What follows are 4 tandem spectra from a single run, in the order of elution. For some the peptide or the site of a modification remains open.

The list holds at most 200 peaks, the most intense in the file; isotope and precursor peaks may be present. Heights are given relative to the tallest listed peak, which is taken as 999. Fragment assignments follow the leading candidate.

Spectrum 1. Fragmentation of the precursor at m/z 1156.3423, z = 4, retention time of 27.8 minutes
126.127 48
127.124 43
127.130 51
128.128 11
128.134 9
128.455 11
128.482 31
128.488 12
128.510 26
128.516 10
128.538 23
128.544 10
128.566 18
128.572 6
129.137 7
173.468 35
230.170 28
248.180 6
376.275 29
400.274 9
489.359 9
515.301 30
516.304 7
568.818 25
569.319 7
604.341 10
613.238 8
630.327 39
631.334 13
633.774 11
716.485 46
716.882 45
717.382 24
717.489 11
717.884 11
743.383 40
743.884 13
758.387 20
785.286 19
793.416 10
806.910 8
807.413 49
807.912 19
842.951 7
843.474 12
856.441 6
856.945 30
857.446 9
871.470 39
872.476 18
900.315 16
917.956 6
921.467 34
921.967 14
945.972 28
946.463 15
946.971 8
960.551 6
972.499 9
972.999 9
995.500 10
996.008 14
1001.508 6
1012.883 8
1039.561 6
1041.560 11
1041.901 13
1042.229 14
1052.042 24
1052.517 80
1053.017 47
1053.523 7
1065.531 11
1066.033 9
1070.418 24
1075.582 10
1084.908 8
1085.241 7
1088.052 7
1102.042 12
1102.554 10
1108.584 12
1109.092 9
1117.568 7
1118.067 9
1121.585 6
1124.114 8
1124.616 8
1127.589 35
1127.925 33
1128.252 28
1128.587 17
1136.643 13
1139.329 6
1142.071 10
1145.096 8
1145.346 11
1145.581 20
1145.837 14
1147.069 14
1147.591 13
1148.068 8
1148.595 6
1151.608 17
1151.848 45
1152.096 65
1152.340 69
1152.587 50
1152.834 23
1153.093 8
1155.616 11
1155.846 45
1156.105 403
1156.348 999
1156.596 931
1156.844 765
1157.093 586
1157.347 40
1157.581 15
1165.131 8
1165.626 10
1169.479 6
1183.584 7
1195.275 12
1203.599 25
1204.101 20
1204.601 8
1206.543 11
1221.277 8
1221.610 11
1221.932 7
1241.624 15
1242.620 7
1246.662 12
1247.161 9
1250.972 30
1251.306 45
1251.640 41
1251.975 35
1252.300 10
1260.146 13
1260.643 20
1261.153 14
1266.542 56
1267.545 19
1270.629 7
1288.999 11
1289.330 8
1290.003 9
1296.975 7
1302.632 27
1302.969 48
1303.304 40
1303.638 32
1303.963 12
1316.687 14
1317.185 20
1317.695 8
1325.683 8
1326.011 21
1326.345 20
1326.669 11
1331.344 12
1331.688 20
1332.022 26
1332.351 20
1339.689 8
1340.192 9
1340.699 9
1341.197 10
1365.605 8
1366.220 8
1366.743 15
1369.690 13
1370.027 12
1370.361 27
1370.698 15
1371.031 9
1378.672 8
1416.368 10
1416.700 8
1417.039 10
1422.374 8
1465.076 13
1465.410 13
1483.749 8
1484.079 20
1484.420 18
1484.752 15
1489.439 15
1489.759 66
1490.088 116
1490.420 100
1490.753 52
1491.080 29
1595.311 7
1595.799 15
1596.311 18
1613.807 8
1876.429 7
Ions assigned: y1 (376.275), y2 (489.359), y5 (716.485), y7 (960.551), y8 (1075.582), y11²⁺ (716.882), y16²⁺ (945.972), y17²⁺ (995.500), y18²⁺ (1052.042), y19²⁺ (1108.584), y20²⁺ (1165.131), y21²⁺ (1246.662), y23²⁺ (1339.689), y25³⁺ (1041.560), y27³⁺ (1127.589), y31³⁺ (1250.972), y33³⁺ (1331.344), y34³⁺ (1369.690), b2 (400.274), b3 (515.301), b4 (630.327), b5 (758.387), b6 (871.470), b8 (1039.561), b10 (1241.624), b14²⁺ (972.499), b16²⁺ (1065.531), b17²⁺ (1147.069), b18²⁺ (1203.599), b19²⁺ (1260.146), b20²⁺ (1316.687), b21²⁺ (1366.220), b26²⁺ (1595.311), b30³⁺ (1221.277), b32³⁺ (1302.632), a6 (843.474), prec-NH3⁴⁺ (1151.848), intact tag (230.170), reporter (126.127), reporter (127.124), reporter (127.130), reporter (128.128), reporter (128.134), reporter (129.137), b3+i (516.304), b4+i (631.334), y11²⁺+i (717.382), y5+i (717.489), y11²⁺+2i (717.884), b6+i (872.476), b14²⁺+i (972.999), y17²⁺+i (996.008), y25³⁺+i (1041.901), y25³⁺+2i (1042.229), b16²⁺+i (1066.033), y19²⁺+i (1109.092), y27³⁺+i (1127.925), y27³⁺+2i (1128.252), y27³⁺+3i (1128.587), prec-NH3⁴⁺+i (1152.096), prec-NH3⁴⁺+2i (1152.340), prec-NH3⁴⁺+3i (1152.587), y20²⁺+i (1165.626), b18²⁺+i (1204.101), b18²⁺+2i (1204.601), b30³⁺+i (1221.610), b10+i (1242.620), y21²⁺+i (1247.161), y31³⁺+i (1251.306), y31³⁺+2i (1251.640), y31³⁺+3i (1251.975), b19²⁺+i (1260.643), b19²⁺+2i (1261.153), b32³⁺+i (1302.969), b32³⁺+2i (1303.304), b32³⁺+3i (1303.638), b20²⁺+i (1317.185), b20²⁺+2i (1317.695), y33³⁺+i (1331.688), y33³⁺+2i (1332.022), y33³⁺+3i (1332.351), y23²⁺+i (1340.192), y23²⁺+2i (1340.699), y23²⁺+3i (1341.197), y34³⁺+i (1370.027), y34³⁺+2i (1370.361), y34³⁺+3i (1370.698), b26²⁺+i (1595.799), b26²⁺+2i (1596.311)
Candidates: {"[TMT6plex]-GLDDQLPASDEESK[TMT6plex]GEYLILVGGQTDSNRDEDAGVLK[TMT6plex] via the M+1 peak": "99%"}
Explained intensity: 25%
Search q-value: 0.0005
Source protein: Uncharacterized protein (CTHT_0018630, G0S2V6)

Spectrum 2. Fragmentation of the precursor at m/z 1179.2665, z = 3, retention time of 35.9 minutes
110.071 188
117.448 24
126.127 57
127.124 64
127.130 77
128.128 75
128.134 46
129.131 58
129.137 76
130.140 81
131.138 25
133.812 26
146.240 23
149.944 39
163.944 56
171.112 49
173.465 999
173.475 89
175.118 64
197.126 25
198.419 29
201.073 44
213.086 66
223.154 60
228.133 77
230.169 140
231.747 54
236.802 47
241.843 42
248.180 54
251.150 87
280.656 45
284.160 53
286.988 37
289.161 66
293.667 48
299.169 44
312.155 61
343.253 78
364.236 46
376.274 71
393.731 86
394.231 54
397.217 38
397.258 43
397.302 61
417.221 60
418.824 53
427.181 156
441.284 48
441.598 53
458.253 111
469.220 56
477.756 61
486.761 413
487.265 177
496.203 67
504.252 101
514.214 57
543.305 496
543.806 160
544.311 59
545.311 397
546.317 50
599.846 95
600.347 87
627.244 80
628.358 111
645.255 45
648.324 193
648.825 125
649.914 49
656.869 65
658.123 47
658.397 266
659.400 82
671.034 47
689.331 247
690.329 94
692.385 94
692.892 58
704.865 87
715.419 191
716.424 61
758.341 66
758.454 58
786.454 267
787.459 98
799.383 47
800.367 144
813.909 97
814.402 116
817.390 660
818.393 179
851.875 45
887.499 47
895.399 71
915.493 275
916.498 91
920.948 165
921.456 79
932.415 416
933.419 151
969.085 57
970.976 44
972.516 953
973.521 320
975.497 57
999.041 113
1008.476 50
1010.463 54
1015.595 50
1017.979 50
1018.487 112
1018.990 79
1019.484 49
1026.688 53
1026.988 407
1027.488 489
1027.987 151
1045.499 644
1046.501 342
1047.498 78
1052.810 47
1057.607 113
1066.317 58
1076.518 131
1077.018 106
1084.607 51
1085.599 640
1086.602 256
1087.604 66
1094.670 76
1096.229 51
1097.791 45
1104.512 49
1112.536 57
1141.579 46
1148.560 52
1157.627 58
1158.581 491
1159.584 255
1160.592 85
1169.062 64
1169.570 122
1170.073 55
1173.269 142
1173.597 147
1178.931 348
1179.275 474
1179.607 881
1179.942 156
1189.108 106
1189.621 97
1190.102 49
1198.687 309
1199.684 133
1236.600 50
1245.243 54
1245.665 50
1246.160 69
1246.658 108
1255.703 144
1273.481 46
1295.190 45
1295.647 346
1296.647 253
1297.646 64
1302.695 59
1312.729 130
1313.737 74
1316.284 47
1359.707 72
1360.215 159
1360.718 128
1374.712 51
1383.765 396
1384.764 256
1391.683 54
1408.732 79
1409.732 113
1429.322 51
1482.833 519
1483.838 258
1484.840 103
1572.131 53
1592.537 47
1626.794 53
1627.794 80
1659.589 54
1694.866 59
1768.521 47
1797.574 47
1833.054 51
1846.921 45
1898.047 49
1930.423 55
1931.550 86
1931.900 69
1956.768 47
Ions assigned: y1 (175.118), y3 (289.161), y4 (417.221), y5 (504.252), y7 (689.331), y8 (817.390), y9 (932.415), y10 (1045.499), y11 (1158.581), y12 (1295.647), y12²⁺ (648.324), y13 (1408.732), y13²⁺ (704.865), y15 (1626.794), y15²⁺ (813.909), y17²⁺ (920.948), y19²⁺ (1026.988), y20²⁺ (1076.518), y23²⁺ (1169.062), b1 (343.253), b3 (545.311), b4 (658.397), b5 (715.419), b6 (786.454), b7 (915.493), b8 (972.516), b9 (1085.599), b10 (1198.687), b11 (1255.703), b12 (1312.729), b13 (1383.765), b14 (1482.833), b22²⁺ (1189.108), b23²⁺ (1245.665), b25²⁺ (1359.707), y8-H2O (799.383), y8-NH3 (800.367), y19-H2O²⁺ (1017.979), a6 (758.454), a7 (887.499), a9 (1057.607), prec-NH3³⁺ (1173.269), prec³⁺ (1178.931), internal-IG (171.112), internal-VP (197.126), internal-PD (213.086), internal-LH-CO (223.154), internal-LGG (228.133), internal-LH (251.150), internal-LGGA (299.169), internal-VPD (312.155), internal-LHL (364.236), internal-PDVD (427.181), internal-SMLH (469.220), internal-PDVDS (514.214), internal-PDVDSM (645.255), imm(H) (110.071), intact tag (230.169), reporter (126.127), reporter (127.124), reporter (127.130), reporter (128.128), reporter (128.134), reporter (129.131), reporter (129.137), reporter (130.140), reporter (131.138), b3+i (546.317), y12²⁺+i (648.825), b4+i (659.400), y7+i (690.329), b5+i (716.424), b6+i (787.459), y8+i (818.393), b7+i (916.498), y17²⁺+i (921.456), y9+i (933.419), b8+i (973.521), y19-H2O²⁺+i (1018.487), y19-H2O²⁺+2i (1018.990), y19-H2O²⁺+3i (1019.484), y19²⁺+i (1027.488), y19²⁺+2i (1027.987), y10+i (1046.501), y10+2i (1047.498), y20²⁺+i (1077.018), b9+i (1086.602), b9+2i (1087.604), y11+i (1159.584), y11+2i (1160.592), y23²⁺+i (1169.570), y23²⁺+2i (1170.073), prec-NH3³⁺+i (1173.597), prec³⁺+i (1179.275), prec³⁺+2i (1179.607), prec³⁺+3i (1179.942), b10+i (1199.684), b23²⁺+i (1246.160), b23²⁺+2i (1246.658), y12+i (1296.647), y12+2i (1297.646), b12+i (1313.737), b25²⁺+i (1360.215), b25²⁺+2i (1360.718), b13+i (1384.764), y13+i (1409.732), b14+i (1483.838), b14+2i (1484.840), y15+i (1627.794)
Candidates: {"[TMT6plex]-LSDIGAEGLLGGAVPDVDSMLHLLDQGQSQGGR via the M+1 peak": "99%"}
Explained intensity: 72%
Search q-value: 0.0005
Source protein: 3'(2'),5'-bisphosphate nucleotidase (CTHT_0043470, G0S8U6)

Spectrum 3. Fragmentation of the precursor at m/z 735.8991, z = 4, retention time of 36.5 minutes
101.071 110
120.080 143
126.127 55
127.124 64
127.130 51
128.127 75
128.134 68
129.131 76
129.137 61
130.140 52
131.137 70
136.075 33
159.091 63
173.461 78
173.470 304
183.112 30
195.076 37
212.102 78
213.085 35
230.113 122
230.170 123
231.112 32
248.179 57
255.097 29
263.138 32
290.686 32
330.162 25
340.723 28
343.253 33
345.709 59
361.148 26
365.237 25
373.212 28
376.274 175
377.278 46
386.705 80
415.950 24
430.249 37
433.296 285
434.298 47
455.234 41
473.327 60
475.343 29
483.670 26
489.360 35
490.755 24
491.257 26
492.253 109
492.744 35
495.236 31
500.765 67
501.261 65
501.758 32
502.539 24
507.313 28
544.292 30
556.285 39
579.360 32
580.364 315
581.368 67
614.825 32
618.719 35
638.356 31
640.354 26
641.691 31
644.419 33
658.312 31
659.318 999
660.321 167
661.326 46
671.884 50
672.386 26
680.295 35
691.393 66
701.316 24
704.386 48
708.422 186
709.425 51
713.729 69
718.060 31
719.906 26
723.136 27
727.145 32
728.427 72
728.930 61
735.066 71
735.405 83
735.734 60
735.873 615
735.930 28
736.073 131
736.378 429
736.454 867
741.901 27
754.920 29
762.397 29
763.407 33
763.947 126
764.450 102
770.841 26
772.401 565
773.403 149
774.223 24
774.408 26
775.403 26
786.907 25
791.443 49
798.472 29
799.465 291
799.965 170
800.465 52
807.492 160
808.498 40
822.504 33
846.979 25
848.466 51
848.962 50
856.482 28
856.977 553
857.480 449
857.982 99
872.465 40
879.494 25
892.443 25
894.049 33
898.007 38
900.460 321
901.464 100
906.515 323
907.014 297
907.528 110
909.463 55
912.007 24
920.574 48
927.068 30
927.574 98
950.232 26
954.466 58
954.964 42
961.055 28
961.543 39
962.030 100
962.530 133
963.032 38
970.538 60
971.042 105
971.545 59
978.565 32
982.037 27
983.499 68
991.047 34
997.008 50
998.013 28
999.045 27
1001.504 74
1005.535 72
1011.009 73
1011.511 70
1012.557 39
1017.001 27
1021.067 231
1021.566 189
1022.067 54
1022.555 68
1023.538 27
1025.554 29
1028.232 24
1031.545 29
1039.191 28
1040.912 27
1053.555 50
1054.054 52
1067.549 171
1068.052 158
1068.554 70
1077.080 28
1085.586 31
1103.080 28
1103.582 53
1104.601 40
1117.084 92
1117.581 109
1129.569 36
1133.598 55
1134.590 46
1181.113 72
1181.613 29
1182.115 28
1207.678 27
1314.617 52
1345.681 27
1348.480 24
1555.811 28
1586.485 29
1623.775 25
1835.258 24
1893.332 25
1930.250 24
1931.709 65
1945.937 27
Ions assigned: y1 (376.274), y2 (433.296), y3 (580.364), y3²⁺ (290.686), y4 (708.422), y5 (807.492), y6 (920.574), y9²⁺ (671.884), y10²⁺ (728.427), y11²⁺ (763.947), y12²⁺ (799.465), y13²⁺ (856.977), y14²⁺ (906.515), y15²⁺ (970.538), y16²⁺ (1021.067), b2 (430.249), b4 (544.292), b5 (659.318), b6 (772.401), b7 (900.460), b8 (1001.504), b9 (1129.569), b16²⁺ (954.466), b17²⁺ (1011.009), b18²⁺ (1067.549), b19²⁺ (1117.084), b20²⁺ (1181.113), y4-NH3 (691.393), y13-NH3²⁺ (848.466), y14-NH3²⁺ (898.007), y15-H2O²⁺ (961.543), y15-NH3²⁺ (962.030), y16-NH3²⁺ (1012.557), b8-H2O (983.499), a7 (872.465), internal-QT-H2O (212.102), internal-QT (230.113), imm(Q) (101.071), imm(F) (120.080), intact tag (230.170), reporter (126.127), reporter (127.124), reporter (127.130), reporter (128.127), reporter (128.134), reporter (129.131), reporter (129.137), reporter (130.140), reporter (131.137), y1+i (377.278), y2+i (434.298), y3+i (581.368), b5+i (660.321), b5+2i (661.326), y9²⁺+i (672.386), y4+i (709.425), y10²⁺+i (728.930), y11²⁺+i (764.450), b6+i (773.403), b6+2i (774.408), y12²⁺+i (799.965), y12²⁺+2i (800.465), y5+i (808.498), y13-NH3²⁺+i (848.962), y13²⁺+i (857.480), y13²⁺+2i (857.982), b7+i (901.464), y14²⁺+i (907.014), b16²⁺+i (954.964), y15-NH3²⁺+i (962.530), y15-NH3²⁺+2i (963.032), y15²⁺+i (971.042), y15²⁺+2i (971.545), b17²⁺+i (1011.511), y16²⁺+i (1021.566), y16²⁺+2i (1022.067), b18²⁺+i (1068.052), b18²⁺+2i (1068.554), b19²⁺+i (1117.581), b20²⁺+i (1181.613), b20²⁺+2i (1182.115)
Candidates: {"[TMT6plex]-AEGGDIQTQVDAALDH[Carbamidomethyl]LLVQFGK[TMT6plex]": "65%", "[TMT6plex]-AEGGDIQTQVDAALD[Carbamidomethyl]HLLVQFGK[TMT6plex]": "10%", "anything else": "25%"}
Localization is not certain.

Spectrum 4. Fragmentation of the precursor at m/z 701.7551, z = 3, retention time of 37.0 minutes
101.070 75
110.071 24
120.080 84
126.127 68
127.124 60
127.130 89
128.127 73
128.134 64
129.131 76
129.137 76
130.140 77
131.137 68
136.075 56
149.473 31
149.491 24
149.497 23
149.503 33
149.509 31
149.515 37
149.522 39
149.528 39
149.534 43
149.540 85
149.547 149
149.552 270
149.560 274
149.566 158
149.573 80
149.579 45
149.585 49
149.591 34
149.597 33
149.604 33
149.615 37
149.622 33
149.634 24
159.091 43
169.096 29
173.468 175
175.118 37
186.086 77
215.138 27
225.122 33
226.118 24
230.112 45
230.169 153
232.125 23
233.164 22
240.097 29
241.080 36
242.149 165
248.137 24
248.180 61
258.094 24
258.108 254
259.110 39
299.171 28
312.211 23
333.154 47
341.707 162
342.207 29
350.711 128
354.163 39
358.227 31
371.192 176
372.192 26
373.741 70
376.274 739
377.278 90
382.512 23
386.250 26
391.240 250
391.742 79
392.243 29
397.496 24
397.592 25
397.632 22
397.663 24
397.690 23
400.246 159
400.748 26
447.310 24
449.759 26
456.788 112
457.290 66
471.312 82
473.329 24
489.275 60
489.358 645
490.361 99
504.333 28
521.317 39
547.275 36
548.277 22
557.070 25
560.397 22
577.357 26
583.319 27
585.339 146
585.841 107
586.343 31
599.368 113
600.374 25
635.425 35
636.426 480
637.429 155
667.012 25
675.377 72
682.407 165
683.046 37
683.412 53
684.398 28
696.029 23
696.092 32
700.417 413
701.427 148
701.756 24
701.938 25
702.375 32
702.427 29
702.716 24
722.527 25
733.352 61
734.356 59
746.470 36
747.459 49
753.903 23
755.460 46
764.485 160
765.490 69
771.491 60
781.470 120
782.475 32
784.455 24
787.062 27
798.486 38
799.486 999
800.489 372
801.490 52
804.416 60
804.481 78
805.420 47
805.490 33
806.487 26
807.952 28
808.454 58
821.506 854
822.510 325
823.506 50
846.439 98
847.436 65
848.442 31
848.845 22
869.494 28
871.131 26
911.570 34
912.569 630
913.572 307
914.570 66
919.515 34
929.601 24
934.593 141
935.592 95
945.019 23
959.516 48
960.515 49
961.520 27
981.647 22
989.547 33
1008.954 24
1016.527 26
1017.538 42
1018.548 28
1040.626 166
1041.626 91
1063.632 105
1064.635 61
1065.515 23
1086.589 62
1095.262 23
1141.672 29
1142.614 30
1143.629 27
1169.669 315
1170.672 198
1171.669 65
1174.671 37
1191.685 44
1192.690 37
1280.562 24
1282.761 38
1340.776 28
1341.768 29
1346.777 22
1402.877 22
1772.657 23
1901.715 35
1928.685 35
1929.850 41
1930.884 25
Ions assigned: y1 (376.274), y2 (489.358), y3 (636.426), y4 (764.485), y5 (821.506), y6 (934.593), y7 (1063.632), y8 (1191.685), b1 (358.227), b2 (471.312), b3 (599.368), b5 (799.486), b6 (912.569), b7 (1040.626), b8 (1169.669), b9 (1282.761), y4-H2O (746.470), y4-NH3 (747.459), y5-NH3 (804.481), y8-NH3 (1174.671), b4-H2O (682.407), b5-H2O (781.470), a5 (771.491), a8 (1141.672), prec³⁺ (701.756), internal-GQ (186.086), internal-QT (230.112), internal-IQ (242.149), internal-QQ[Deamidated] (258.108), internal-IGQ (299.171), internal-GQF (333.154), internal-IQQ[Deamidated] (371.192), imm(Q) (101.070), imm(F) (120.080), intact tag (230.169), reporter (126.127), reporter (127.124), reporter (127.130), reporter (128.127), reporter (128.134), reporter (129.131), reporter (129.137), reporter (130.140), reporter (131.137), internal-QQ[Deamidated]+i (259.110), internal-IQQ[Deamidated]+i (372.192), y1+i (377.278), y2+i (490.361), b3+i (600.374), y3+i (637.429), b4-H2O+i (683.412), y4+i (765.490), b5-H2O+i (782.475), b5+i (800.489), b5+2i (801.490), y5-NH3+i (805.490), y5-NH3+2i (806.487), y5+i (822.510), y5+2i (823.506), b6+i (913.572), b6+2i (914.570), y6+i (935.592), b7+i (1041.626), y7+i (1064.635), b8+i (1170.672), b8+2i (1171.669), y8+i (1192.690)
Candidates: {"[TMT6plex]-QIQTVIQQ[Deamidated]IGQFIK[TMT6plex]": "99%"}
Precursor error: -3.3 ppm
Explained intensity: 60%
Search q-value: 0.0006
Source protein: RNA helicase (CTHT_0052410, G0SDN5)

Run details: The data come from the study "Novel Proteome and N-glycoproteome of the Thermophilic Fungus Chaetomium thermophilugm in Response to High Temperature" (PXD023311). Sample: Thermochaetoides thermophila. Recorded for this sample: strain: CGMCC 3.17990; material: mycelium; medium: CCM medium; time: 3 days growth; temperature: 30, 50 and 55 °C mixed in one TMT set; fraction: 7. The proteins underwent trypsin digestion. Instrument: Q Exactive Plus, HCD.